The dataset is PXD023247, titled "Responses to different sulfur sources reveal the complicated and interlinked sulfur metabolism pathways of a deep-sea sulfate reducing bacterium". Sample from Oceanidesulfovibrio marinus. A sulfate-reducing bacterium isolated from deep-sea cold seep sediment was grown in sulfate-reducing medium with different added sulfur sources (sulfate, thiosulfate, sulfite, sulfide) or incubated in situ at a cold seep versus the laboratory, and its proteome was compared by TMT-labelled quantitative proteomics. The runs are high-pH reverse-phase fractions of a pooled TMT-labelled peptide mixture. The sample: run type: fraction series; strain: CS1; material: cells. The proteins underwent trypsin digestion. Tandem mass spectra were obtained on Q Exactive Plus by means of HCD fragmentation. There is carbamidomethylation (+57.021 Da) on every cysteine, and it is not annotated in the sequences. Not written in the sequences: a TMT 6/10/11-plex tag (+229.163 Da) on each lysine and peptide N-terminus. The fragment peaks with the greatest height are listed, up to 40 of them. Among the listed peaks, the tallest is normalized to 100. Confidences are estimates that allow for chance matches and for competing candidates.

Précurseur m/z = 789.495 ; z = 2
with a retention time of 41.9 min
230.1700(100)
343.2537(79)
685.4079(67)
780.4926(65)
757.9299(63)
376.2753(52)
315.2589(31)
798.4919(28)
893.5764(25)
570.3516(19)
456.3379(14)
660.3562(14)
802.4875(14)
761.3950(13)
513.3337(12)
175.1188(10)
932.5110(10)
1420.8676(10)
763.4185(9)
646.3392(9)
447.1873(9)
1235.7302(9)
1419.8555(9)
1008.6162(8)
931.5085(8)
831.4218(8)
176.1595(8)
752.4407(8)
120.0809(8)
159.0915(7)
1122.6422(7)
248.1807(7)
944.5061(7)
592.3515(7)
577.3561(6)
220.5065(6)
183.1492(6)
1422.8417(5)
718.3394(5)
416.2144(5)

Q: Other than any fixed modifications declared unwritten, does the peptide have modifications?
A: No modifications to list.

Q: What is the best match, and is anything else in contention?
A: ILNDIPIGHK (99%)

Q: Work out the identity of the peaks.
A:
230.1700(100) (tag ion)
343.2537(79) (b1)
685.4079(67) (b4)
780.4926(65) (y5)
757.9299(63) (unknown)
376.2753(52) (y1)
315.2589(31) (a1)
798.4919(28) (b5)
893.5764(25) (y6)
570.3516(19) (y3)
456.3379(14) (b2)
660.3562(14) (unknown)
802.4875(14) (unknown)
761.3950(13) (unknown)
513.3337(12) (y2)
175.1188(10) (unknown)
932.5110(10) (unknown)
1420.8676(10) (unknown)
763.4185(9) (unknown)
646.3392(9) (unknown)
447.1873(9) (unknown)
1235.7302(9) (y9)
1419.8555(9) (unknown)
1008.6162(8) (unknown)
931.5085(8) (unknown)
831.4218(8) (unknown)
176.1595(8) (unknown)
752.4407(8) (unknown)
120.0809(8) (unknown)
159.0915(7) (unknown)
1122.6422(7) (y8)
248.1807(7) (unknown)
944.5061(7) (unknown)
592.3515(7) (unknown)
577.3561(6) (unknown)
220.5065(6) (unknown)
183.1492(6) (unknown)
1422.8417(5) (unknown)
718.3394(5) (unknown)
416.2144(5) (unknown)